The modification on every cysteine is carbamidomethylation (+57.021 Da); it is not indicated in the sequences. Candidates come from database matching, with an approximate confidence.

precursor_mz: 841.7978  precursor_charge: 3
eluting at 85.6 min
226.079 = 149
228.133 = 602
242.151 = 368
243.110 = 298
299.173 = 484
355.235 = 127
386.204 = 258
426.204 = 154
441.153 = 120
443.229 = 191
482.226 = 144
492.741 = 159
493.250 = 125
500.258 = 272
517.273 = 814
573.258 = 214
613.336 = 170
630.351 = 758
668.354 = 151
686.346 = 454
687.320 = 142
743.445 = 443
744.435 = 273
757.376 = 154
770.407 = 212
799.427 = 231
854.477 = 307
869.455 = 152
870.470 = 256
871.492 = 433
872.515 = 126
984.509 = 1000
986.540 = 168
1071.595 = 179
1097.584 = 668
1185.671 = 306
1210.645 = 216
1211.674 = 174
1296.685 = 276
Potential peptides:
  VQAIKDDVDIIQNSLQIINQQK: confident
PTMs: none; Calculated monoisotopic mass: 2522.3704 Da; Precursor mass error: +0.5 ppm; Intensity explained: 69%; Cleavages seen: 13 of 21; Species: Streptococcus pneumoniae; Order taken from the database: V1-Q2, I4-D7, S14-L15, N19-K22
Matched peaks:
226.079 = 149 (n/a)
228.133 = 602 (b2)
242.151 = 368 (internal-IQ)
243.110 = 298 (internal-QN)
299.173 = 484 (b3)
355.235 = 127 (internal-IIQ)
386.204 = 258 (y3-NH3)
426.204 = 154 (n/a)
441.153 = 120 (n/a)
443.229 = 191 (n/a)
482.226 = 144 (n/a)
492.741 = 159 (n/a)
493.250 = 125 (n/a)
500.258 = 272 (n/a)
517.273 = 814 (y4)
573.258 = 214 (n/a)
613.336 = 170 (y5-NH3)
630.351 = 758 (y5)
668.354 = 151 (n/a)
686.346 = 454 (n/a)
687.320 = 142 (n/a)
743.445 = 443 (y6)
744.435 = 273 (n/a)
757.376 = 154 (n/a)
770.407 = 212 (b7)
799.427 = 231 (n/a)
854.477 = 307 (y7-NH3)
869.455 = 152 (b8)
870.470 = 256 (n/a)
871.492 = 433 (y7)
872.515 = 126 (n/a)
984.509 = 1000 (b9)
986.540 = 168 (n/a)
1071.595 = 179 (y9)
1097.584 = 668 (b10)
1185.671 = 306 (y10)
1210.645 = 216 (b11)
1211.674 = 174 (n/a)
1296.685 = 276 (y11-NH3)

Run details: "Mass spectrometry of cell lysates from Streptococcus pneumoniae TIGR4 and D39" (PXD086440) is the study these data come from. Species in the dataset: Streptococcus pneumoniae TIGR4 and Streptococcus pneumoniae D39. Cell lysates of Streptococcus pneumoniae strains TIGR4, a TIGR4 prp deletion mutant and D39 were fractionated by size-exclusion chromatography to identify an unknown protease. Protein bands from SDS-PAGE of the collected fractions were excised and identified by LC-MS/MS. The protease used was trypsin. What were the spectra measured on? Q Exactive HF.